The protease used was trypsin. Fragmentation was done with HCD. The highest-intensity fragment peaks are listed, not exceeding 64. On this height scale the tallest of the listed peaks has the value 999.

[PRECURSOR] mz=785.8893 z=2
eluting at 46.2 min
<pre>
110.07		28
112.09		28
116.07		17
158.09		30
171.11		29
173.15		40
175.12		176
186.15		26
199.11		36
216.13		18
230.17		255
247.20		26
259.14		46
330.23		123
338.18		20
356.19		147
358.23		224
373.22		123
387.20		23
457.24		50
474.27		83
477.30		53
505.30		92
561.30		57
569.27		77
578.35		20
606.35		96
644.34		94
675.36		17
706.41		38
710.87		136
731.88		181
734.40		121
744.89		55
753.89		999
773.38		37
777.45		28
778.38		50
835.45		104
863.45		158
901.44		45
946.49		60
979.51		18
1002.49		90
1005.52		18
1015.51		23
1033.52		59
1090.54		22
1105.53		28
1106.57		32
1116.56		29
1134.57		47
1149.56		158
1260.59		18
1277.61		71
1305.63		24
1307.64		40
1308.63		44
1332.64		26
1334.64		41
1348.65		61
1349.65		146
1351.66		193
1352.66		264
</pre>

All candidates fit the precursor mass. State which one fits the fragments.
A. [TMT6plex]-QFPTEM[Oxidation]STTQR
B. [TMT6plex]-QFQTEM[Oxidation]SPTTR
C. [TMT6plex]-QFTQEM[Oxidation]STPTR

Choice C ([TMT6plex]-QFTQEM[Oxidation]STPTR).

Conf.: confident
Fragment assignments: parent-CH4SO++ (753.89), cleaved tag (230.17), b1 (358.23), y1 (175.12), b5 (863.45), y10-CH4SO (1149.56), y3-NH3 (356.19), a1 (330.23), y3 (373.22), b4 (734.40), a5 (835.45), b3 (606.35), y6-CH4SO (644.34), b2 (505.30), y9-CH4SO (1002.49), y4 (474.27), b9-H2O (1277.61), b6-CH4SO (946.49), b7-CH4SO (1033.52), y5 (561.30), a2 (477.30), y4-NH3 (457.24), b8-CH4SO (1134.57), y2-NH3 (259.14), y8-CH4SO (901.44), a4 (706.41), y7-CH4SO (773.38), y1-NH3 (158.09), imm(R-NH3) (112.09), a3 (578.35)